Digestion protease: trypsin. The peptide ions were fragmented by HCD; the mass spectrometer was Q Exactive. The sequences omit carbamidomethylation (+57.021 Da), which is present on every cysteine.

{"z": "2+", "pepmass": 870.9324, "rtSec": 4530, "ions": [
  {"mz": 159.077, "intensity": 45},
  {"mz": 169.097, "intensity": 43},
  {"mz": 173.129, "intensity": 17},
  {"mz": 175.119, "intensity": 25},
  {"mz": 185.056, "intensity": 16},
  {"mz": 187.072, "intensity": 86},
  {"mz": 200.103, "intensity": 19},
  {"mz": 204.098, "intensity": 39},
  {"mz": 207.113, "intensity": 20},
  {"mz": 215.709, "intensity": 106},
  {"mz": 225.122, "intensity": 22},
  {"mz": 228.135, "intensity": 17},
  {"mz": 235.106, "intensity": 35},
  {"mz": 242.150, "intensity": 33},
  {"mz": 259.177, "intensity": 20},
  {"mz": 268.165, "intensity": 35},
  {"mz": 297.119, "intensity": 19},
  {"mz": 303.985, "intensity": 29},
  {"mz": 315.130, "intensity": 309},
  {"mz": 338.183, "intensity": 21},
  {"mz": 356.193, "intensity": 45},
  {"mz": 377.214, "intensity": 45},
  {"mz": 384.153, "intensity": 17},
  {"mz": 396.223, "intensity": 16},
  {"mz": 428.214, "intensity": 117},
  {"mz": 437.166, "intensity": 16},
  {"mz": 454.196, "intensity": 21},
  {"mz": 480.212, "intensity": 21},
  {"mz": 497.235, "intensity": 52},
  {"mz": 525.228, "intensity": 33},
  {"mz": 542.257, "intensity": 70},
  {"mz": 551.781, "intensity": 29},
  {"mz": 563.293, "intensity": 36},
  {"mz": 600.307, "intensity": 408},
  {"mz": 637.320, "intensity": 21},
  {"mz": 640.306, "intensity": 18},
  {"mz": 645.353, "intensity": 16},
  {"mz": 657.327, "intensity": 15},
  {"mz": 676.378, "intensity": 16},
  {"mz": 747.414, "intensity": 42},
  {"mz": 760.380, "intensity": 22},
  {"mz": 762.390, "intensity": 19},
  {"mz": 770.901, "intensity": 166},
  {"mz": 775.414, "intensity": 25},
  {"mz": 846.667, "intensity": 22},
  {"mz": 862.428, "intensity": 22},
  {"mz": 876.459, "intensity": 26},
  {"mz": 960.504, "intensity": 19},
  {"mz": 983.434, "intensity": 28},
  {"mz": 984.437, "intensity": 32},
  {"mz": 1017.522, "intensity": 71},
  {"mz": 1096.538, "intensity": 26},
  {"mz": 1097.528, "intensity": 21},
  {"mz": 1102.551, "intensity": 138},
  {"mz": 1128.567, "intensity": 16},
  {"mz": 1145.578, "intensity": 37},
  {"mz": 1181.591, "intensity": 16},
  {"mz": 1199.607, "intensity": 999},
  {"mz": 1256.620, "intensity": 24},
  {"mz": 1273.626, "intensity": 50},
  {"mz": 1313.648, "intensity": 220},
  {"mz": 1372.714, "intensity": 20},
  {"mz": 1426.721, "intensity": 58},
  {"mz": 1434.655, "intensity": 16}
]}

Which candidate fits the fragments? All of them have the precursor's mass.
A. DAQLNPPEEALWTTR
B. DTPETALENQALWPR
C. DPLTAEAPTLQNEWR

A
Number of matched b and y ions: 17 for A, 1 for B and 1 for C.

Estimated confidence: confident
Ion assignments: a2 159.077, y1 175.119, b2 187.072, internal AQ 200.103, internal LN 228.135, internal QL 242.150, b3-H2O 297.119, b3 315.130, internal QLN 356.193, y3 377.214, b4 428.214, b5-NH3 525.228, b5 542.257, y9²⁺ 551.781, y4 563.293, y10²⁺ 600.307, internal PPEEAL 637.320, y11²⁺ 657.327, y5 676.378, y6 747.414, y7 876.459, y9 1102.551, y10-H2O 1181.591, y10 1199.607, y11 1313.648, y12 1426.721
Likely co-fragmented peptide: SLPAVQQGSLDEDLIR/2 at m/z 870.96, with y5 645.353, y6 760.380, y8 960.504, y9 1017.522, y10 1145.578, y12 1372.714